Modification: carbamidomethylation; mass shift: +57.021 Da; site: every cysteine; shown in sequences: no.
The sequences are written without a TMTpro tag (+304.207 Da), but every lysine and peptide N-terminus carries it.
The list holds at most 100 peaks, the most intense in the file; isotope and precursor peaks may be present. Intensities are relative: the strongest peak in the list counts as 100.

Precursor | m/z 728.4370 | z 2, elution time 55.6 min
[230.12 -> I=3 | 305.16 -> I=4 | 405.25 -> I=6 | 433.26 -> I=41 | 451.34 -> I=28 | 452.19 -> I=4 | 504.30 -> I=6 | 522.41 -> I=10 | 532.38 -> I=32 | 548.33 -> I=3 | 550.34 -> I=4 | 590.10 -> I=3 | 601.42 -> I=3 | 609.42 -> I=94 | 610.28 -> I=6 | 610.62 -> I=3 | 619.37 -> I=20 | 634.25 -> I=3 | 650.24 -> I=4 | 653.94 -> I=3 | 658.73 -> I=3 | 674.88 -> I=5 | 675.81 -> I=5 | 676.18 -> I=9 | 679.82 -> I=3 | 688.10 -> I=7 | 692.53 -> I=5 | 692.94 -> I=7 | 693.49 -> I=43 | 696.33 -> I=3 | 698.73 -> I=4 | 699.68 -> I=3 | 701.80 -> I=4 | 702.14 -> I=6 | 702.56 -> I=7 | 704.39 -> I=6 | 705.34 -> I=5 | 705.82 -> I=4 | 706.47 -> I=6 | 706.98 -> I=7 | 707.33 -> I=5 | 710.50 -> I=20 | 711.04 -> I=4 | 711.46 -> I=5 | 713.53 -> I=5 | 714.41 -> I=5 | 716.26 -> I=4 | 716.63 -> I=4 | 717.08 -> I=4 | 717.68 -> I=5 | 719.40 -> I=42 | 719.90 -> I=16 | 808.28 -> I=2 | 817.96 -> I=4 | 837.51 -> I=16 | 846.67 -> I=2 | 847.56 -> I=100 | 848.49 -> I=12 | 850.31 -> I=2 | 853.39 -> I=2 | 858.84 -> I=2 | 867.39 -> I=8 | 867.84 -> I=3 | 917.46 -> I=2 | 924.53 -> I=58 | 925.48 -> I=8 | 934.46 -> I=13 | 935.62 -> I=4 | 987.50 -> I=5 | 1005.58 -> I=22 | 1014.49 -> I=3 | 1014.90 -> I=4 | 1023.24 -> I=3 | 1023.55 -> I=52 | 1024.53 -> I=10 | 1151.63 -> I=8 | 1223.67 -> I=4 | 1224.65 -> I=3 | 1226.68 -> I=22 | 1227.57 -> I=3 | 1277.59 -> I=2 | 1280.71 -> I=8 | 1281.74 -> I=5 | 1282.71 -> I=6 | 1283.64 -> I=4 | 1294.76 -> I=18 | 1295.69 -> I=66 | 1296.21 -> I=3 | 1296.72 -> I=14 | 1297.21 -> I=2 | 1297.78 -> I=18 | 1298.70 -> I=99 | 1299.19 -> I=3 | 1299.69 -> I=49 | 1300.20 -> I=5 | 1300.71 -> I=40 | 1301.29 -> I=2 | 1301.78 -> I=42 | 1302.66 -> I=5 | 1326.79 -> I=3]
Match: QVSLDSAK
Confidence: 0.99
Other possibilities: none found
Modified residues: only the fixed ones; Matched intensity: 45%; Source protein: Cytoplasmic protein (KY5_3171, A0A291Q921); Species: Streptomyces formicae
Fragment matches: 405.25 [a1]; 433.26 [b1]; 451.34 [y1]; 452.19 [y1 isotope]; 522.41 [y2]; 532.38 [b2]; 601.42 [b3-H2O]; 609.42 [y3]; 610.28 [y3 isotope]; 619.37 [b3]; 706.47 [y4-H2O]; 719.40 [prec-H2O++]; 837.51 [y5]; 847.56 [b5]; 848.49 [b5 isotope]; 917.46 [b6-NH3]; 924.53 [y6]; 925.48 [y6 isotope]; 934.46 [b6]; 935.62 [b6 isotope]; 987.50 [b7-H2O]; 1005.58 [b7]; 1023.55 [y7]; 1024.53 [y7 isotope]

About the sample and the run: The sample is from Streptomyces formicae. The sample: material: whole-cell biomass; medium: SFM agar; time: 5 days growth. Proteins were subjected to digestion with trypsin. The measurements used Orbitrap Eclipse as the mass spectrometer and CID for fragmentation. The fragment scans are low resolution (about ±0.5 m/z).